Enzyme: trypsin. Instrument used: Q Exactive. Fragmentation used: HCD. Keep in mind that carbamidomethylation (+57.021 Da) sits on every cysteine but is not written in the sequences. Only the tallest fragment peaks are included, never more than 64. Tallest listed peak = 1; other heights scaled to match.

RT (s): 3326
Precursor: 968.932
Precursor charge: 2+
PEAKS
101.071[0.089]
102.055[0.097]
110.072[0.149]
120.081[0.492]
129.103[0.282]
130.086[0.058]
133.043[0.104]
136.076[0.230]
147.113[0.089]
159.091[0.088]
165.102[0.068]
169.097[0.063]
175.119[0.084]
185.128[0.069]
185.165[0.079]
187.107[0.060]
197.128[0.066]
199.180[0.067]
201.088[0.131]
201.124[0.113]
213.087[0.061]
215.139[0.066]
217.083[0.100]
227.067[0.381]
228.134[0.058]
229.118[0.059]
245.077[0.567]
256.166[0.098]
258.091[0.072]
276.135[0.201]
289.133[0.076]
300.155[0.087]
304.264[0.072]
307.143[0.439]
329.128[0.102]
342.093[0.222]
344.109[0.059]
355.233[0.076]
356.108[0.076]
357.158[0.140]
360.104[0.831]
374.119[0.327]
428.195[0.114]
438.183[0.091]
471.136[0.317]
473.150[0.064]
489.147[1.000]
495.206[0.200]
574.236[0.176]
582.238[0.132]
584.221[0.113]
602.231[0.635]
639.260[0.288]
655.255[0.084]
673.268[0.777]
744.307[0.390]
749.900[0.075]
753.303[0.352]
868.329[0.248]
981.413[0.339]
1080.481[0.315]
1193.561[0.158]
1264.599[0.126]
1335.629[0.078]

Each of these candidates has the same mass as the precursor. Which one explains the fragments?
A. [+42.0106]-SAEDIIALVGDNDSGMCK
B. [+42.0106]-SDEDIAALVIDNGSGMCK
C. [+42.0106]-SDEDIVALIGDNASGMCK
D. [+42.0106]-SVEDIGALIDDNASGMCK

B, peptide [+42.0106]-SDEDIAALVIDNGSGMCK.

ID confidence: 99%
Explained peaks:
- a1, 102.055
- y1-H2O, 129.103
- y1-NH3, 130.086
- imm. C(cam), 133.043
- y1, 147.113
- int IA, 185.128
- int DI-CO, 201.124
- a2, 217.083
- b2-H2O, 227.067
- int DI, 229.118
- b2, 245.077
- int IAA, 256.166
- y2-H2O, 289.133
- int DIA, 300.155
- y2, 307.143
- int DED-H2O, 342.093
- int AALV, 355.233
- b3-H2O, 356.108
- int DED, 360.104
- b3, 374.119
- y3, 438.183
- b4-H2O, 471.136
- b4, 489.147
- y4, 495.206
- a5, 574.236
- y5, 582.238
- b5-H2O, 584.221
- b5, 602.231
- y6, 639.260
- b6-H2O, 655.255
- b6, 673.268
- b7, 744.307
- y7, 753.303
- y8, 868.329
- y9, 981.413
- y10, 1080.481
- y11, 1193.561
- y12, 1264.599
- y13, 1335.629